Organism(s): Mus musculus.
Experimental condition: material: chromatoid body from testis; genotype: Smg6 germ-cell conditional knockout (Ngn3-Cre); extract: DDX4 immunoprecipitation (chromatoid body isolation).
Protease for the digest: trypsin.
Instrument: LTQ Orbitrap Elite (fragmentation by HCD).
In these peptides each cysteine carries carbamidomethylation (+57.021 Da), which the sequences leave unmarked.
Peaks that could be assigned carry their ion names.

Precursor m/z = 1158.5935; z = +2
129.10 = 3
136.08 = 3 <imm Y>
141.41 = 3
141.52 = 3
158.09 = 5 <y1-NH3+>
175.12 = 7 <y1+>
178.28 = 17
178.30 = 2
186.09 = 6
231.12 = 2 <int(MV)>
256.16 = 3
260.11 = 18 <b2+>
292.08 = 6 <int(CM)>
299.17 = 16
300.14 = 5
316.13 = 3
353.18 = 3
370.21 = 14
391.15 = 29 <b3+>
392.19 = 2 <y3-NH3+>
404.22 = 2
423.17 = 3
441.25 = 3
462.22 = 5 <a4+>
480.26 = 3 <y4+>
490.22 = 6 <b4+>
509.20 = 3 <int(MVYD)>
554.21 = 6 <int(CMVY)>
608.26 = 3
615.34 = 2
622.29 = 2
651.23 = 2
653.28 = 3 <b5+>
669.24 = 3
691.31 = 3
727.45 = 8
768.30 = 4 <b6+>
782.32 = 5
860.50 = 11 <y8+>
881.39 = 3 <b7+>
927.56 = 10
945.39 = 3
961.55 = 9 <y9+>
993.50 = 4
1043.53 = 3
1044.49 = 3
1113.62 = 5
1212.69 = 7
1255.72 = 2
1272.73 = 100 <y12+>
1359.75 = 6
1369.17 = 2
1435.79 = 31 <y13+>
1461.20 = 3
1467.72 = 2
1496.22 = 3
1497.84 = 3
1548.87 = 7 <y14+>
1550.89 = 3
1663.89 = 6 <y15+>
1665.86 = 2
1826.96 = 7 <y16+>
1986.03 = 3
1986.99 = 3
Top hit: VCMVYDLYPTLTPLAVAYAR
Estimated confidence: 0.99
Not ruled out: nothing close
Modified residues: only the fixed ones
Calculated monoisotopic mass: 2315.1694 Da
Precursor mass error: +1.3 ppm
Explained intensity: 60%